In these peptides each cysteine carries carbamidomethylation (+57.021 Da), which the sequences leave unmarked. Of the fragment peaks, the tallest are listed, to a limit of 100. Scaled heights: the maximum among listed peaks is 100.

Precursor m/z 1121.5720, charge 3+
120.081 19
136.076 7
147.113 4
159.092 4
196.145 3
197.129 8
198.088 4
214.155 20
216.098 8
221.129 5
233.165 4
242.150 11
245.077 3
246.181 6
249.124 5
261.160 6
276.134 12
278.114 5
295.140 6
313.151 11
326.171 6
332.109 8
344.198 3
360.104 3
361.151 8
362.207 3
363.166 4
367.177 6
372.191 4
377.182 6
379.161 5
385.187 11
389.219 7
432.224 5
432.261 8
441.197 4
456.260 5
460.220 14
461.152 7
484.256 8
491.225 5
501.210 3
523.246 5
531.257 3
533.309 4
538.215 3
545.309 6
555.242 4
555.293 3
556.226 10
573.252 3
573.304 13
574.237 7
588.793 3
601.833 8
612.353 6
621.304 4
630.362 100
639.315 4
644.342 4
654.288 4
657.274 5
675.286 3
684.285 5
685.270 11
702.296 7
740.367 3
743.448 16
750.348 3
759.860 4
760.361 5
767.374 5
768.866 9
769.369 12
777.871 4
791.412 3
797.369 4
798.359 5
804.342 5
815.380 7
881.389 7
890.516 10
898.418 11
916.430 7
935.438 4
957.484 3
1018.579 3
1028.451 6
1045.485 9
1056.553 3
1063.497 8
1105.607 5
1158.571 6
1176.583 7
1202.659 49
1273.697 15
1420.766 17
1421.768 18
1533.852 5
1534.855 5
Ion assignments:
  147.113 y1 +K
  246.181 y2 +V
  432.261 y3 +W
  533.309 y4 +T
  630.362 y5 +P
  743.448 y6 +L
  890.516 y7 +F
  1018.579 y8 +Q
  1105.607 y9 +S
  1202.659 y10 +P
  601.833 y10++
  1273.697 y11 +A
  1420.766 y12 +F
  1533.852 y13 +I
  242.150 b2 +QI
  573.252 b5 +TDD
  702.296 b6 +E
  815.380 b7 +L
  916.430 b8 +T
  1063.497 b9 +F
  1176.583 b10 +L
  612.353 y5-H2O
  326.171 b3-NH3
  441.197 b4-NH3
  555.242 b5-H2O
  556.226 b5-NH3
  684.285 b6-H2O
  685.270 b6-NH3
  797.369 b7-H2O
  798.359 b7-NH3
  898.418 b8-H2O
  1045.485 b9-H2O
  1158.571 b10-H2O
  214.155 a2
  198.088 int. NT-H2O
  216.098 int. NT
  221.129 int. TF-CO
  233.165 int. FL-CO
  245.077 int. DE
  249.124 int. TF
  261.160 int. FL
  276.134 int. FQ
  278.114 int. YN
  295.140 int. PSQ-H2O
  313.151 int. PSQ
  332.109 int. TDD
  344.198 int. LTF-H2O
  360.104 int. DDE
  361.151 int. YNT-H2O
  362.207 int. LTF
  363.166 int. NTF
  367.177 int. PTW-H2O
  377.182 int. TFQ
  379.161 int. YNT
  385.187 int. PTW
  389.219 int. FQI
  460.220 int. PSQF
  461.152 int. TDDE
  484.256 int. PTWV
  491.225 int. NTFQ
  573.304 int. PSQFL
  120.081 immonium F
  136.076 immonium Y
  159.092 immonium W
  1421.768 y12 M+1
  1534.855 y13 M+1
Best candidate: QITDDELTFLYNTFQIFAPSQFLPTWVK
Estimated probability: 99%
Monoisotopic mass: 3361.6911 Da
Share of listed intensity explained: 80%
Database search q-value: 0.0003
Precursor neutral mass: 3361.694 Da

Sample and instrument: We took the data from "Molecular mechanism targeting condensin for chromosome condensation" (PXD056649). Organism: Saccharomyces cerevisiae. Sample conditions: material: recombinant full-length Sgo1 with condensin holo-complex; treatment: BS3 crosslinking; extract: gel band, GluC then trypsin digest. The digest was prepared with trypsin. Tandem mass spectra were obtained on Orbitrap Fusion Lumos.